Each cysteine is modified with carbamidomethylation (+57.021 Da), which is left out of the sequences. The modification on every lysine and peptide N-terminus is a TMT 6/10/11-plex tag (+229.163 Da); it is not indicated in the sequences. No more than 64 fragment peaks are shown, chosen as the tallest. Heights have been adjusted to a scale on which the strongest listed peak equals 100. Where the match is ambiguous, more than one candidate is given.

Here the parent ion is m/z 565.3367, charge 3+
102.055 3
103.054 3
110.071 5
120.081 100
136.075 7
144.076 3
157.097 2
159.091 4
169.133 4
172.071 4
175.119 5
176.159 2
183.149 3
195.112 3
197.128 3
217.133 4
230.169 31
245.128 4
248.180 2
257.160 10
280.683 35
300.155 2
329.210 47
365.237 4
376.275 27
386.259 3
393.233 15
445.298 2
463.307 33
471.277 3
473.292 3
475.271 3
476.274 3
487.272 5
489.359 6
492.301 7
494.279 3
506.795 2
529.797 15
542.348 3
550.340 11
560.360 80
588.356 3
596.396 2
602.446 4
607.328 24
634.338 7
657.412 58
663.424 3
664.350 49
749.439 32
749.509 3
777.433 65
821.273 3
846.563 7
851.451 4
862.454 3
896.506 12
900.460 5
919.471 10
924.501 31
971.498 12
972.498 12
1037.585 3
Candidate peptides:
- YVDGLFLPPSK (secure)
Mods: only the fixed ones
Molecular formula: C76[13C]8H130N14[15N]2O20
Bond coverage: 10 of 10
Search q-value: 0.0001
Order taken from the database: none
What each peak is: 376.275 y1 | 463.307 y2 | 560.360 y3 | 280.683 y3^2 | 657.412 y4 | 329.210 y4^2 | 393.233 b1 | 492.301 b2 | 607.328 b3 | 664.350 b4 | 777.433 b5 | 924.501 b6 | 1037.585 b7 | 445.298 y2-H2O | 542.348 y3-H2O | 365.237 a1 | 749.439 a5 | 896.506 a6 | 195.112 PP internal | 120.081 imm(F) | 136.075 imm(Y) | 230.169 tag ion

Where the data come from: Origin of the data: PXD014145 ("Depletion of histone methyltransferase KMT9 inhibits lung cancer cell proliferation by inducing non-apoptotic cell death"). Organism: Homo sapiens. The study asks what the histone methyltransferase KMT9 does in lung cancer cells. A549 lung adenocarcinoma cells were transfected with control siRNA or siRNA against KMT9alpha (4 replicates each), and proteomes were compared by TMT multiplexing alongside RNA-Seq and functional assays. Recorded for this sample: strain: A549; material: cells; time: 3 days after transfection; medium: DMEM with 10% fetal calf serum; mixed conditions: siControl and siKMT9alpha knock-down, 4 replicates each. Peptides were generated by digestion with trypsin. MS/MS on Q Exactive, fragmentation by HCD.